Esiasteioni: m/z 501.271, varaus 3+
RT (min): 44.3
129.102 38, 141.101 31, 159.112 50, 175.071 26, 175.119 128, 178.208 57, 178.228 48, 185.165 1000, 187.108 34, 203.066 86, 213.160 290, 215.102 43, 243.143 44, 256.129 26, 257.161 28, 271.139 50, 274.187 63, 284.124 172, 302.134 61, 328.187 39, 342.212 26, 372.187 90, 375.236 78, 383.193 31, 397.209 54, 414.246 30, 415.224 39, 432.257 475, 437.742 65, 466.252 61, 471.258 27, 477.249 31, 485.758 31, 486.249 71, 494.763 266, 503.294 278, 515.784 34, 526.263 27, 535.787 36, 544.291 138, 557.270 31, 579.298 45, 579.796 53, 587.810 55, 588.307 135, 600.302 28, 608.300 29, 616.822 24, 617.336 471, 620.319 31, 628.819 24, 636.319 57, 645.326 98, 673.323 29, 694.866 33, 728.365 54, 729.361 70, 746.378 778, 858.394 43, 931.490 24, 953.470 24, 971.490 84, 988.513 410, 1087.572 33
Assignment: LVDSVK[GG]ENAGTVR
How sure: very high, 99%
Modified residues: a diglycine remnant of ubiquitin on K6
Share of listed intensity explained: 84%
Bond coverage: 12 of 12
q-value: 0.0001
Observed mass: 1500.791 Da
Stretches of unproven order: none
Assigned peaks: 175.119 is y1, 274.187 is y2, 375.236 is y3, 432.257 is y4, 503.294 is y5, 617.336 is y6, 746.378 is y7, 988.513 is y8, 494.763 is y8++, 544.291 is y9++, 587.810 is y10++, 645.326 is y11++, 694.866 is y12++, 213.160 is b2, 328.187 is b3, 257.161 is y2-NH3, 414.246 is y4-H2O, 243.143 is y5-H2O++, 728.365 is y7-H2O, 971.490 is y8-NH3, 485.758 is y8-H2O++, 486.249 is y8-NH3++, 579.298 is y10-NH3++, 636.319 is y11-H2O++, 397.209 is b4-H2O, 185.165 is a2, 159.112 is SV-CO internal, 175.071 is DS-CO internal, 187.108 is SV internal, 203.066 is DS internal, 215.102 is VD internal, 284.124 is VDS-H2O internal, 302.134 is VDS internal, 342.212 is VK[GG] internal, 372.187 is K[GG]E internal, 471.258 is VK[GG]E internal, 557.270 is K[GG]ENA internal, 579.796 is y10-NH3++ M+1

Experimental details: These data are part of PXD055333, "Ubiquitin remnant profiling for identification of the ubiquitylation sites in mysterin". The sample originates from Homo sapiens. Recorded for this sample: strain: HEK293T; material: cells; genotype: mysterin RING finger and RZ finger mutant (H4014N/H4509A) overexpression; extract: K-ε-GG ubiquitin remnant peptide enrichment. Protein digestion was performed with trypsin. Instrument: Orbitrap Fusion Lumos; fragmentation: HCD.